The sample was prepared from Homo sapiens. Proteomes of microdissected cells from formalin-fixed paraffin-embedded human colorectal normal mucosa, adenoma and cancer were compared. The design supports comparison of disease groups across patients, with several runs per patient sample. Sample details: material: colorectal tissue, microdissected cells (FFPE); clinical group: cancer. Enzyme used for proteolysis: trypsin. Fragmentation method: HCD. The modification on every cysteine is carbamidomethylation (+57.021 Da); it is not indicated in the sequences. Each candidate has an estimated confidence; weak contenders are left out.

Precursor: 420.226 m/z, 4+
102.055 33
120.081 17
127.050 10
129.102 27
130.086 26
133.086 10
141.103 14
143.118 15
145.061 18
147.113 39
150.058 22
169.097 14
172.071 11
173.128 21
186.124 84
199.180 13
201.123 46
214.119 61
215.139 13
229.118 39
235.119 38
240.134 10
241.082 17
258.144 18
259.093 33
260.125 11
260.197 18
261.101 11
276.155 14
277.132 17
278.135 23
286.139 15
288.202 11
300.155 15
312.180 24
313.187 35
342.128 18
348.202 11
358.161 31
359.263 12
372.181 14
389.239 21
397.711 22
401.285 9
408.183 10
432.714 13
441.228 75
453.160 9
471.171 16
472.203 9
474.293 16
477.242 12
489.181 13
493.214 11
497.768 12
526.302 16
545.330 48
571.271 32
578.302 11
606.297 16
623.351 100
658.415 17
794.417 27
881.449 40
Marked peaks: y1 at 147.113; y2 at 276.155; y3 at 389.239; y4 at 526.302; y5 at 623.351; y5++ at 312.180; y7 at 794.417; y7++ at 397.711; y8 at 881.449; y8++ at 441.228; y9++ at 497.768; b2 at 214.119; b3 at 313.187; b5 at 571.271; y1-H2O at 129.102; y1-NH3 at 130.086; y2-H2O at 258.144; y8-NH3++ at 432.714; a2 at 186.124; internal SG-H2O at 127.050; internal SG at 145.061; internal GN at 172.071; internal LS-CO at 173.128; internal LS at 201.123; internal VE at 229.118; internal PH at 235.119; internal EE-H2O at 241.082; internal EE at 259.093; internal PHI at 348.202; internal VEE at 358.161; internal PHIE at 477.242; imm E at 102.055
Sequence: NVVEELLSGNPHIEK, confident
PTMs: none | Formula: C73H120N20O25 | Monoisotopic mass: 1676.8733 Da | Explained intensity: 68% | Organism: Homo sapiens | Measured neutral mass: 1676.875 Da | Residues the ladder does not order: N1-V2, G9-N10